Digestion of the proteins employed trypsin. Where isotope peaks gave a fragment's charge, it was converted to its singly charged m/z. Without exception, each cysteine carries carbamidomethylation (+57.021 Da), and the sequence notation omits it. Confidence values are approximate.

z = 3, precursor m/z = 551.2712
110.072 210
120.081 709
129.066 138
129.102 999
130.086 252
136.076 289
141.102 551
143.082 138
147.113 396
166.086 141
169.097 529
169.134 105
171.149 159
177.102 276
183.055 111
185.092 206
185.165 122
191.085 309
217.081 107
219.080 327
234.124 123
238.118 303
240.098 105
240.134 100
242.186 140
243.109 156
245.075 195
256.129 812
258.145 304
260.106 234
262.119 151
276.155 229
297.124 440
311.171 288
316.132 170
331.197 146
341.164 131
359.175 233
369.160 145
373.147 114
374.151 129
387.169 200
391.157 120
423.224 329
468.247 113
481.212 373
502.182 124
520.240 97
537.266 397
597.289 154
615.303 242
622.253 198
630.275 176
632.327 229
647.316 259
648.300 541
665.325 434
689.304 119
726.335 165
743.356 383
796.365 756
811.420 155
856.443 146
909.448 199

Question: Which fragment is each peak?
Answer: imm F = 120.081, y1-H2O = 129.102, y1-NH3 = 130.086, y1 = 147.113, b2 = 242.186, y2-H2O = 258.145, y2 = 276.155, int MQN = 374.151, y3 = 423.224, b4-H2O = 468.247, y4-NH3 = 520.240, y4 = 537.266, b5-H2O = 597.289, b5 = 615.303, y5-H2O = 647.316, y10++ = 648.300, y5 = 665.325, b6-NH3 = 726.335, b6 = 743.356, y6 = 796.365, b7 = 856.443, y7 = 909.448

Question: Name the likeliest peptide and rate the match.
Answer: LKDEEQLMQNFEK, 99%

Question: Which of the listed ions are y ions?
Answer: y1, y2, y3, y4, y5, y6, y7 and y10.